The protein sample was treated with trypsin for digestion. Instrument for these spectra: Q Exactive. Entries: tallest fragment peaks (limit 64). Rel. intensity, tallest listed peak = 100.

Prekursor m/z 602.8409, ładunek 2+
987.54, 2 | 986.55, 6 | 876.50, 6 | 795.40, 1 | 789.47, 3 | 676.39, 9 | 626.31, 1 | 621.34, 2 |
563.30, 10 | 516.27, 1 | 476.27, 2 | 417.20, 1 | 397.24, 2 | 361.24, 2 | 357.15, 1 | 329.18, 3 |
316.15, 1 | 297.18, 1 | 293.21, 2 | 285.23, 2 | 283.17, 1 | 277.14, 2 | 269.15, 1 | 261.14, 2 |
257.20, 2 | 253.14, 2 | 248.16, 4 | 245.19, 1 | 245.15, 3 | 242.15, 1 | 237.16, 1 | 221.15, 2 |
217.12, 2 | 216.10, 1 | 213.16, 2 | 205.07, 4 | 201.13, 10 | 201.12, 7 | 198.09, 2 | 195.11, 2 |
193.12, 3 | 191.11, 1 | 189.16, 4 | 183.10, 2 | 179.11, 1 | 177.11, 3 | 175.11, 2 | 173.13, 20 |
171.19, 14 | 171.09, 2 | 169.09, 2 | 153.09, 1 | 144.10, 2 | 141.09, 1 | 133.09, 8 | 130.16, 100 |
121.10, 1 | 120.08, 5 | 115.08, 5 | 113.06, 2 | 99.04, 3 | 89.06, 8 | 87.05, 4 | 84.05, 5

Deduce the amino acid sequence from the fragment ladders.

The precursor, m/z 602.8409 with charge state 2+, has neutral mass 1203.667 Da.

y ions in order from the C-terminus, measured from water plus a proton (19.018):
y2 248.16: +229.14 = a gap that fits K + T (order open)
y3 361.24: +113.08 = L/I
y4 476.27: +115.03 = D
y5 563.30: +87.03 = S
y6 676.39: +113.09 = L/I
y7 789.47: +113.08 = L/I
y8 876.50: +87.03 = S
Whole peptide (MH+) minus the last y ion: 328.17 = a gap that this step does not resolve

b ladder, starting at 1.007 for a proton, read from the N-terminus:
b2 201.12: +200.11 = a gap that fits L/I + S, or T + V (order open)
b3 329.18: +128.06 = Q

Putting the steps together: (200.11 Da)QSLLSDL(229.14 Da). This is not a full sequence. Each L may be isoleucine.

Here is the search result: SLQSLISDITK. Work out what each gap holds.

The gap of 200.11 is SL, calculated 200.116.
The gap of 229.14 is TK, calculated 229.143.
Its calculated mass is 1203.671 Da, and the precursor gives 1203.667.

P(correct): 0.99
Marked peaks: 84.05 [Q-NH3 immonium] | 173.13 [a2] | 201.12 [b2] | 248.16 [y2] | 316.15 [int(ISD)] | 329.18 [b3] | 361.24 [y3] | 417.20 [int(SDIT)] | 476.27 [y4] | 563.30 [y5] | 676.39 [y6] | 789.47 [y7] | 876.50 [y8] | 986.55 [y9-H2O] | 987.54 [y9-NH3]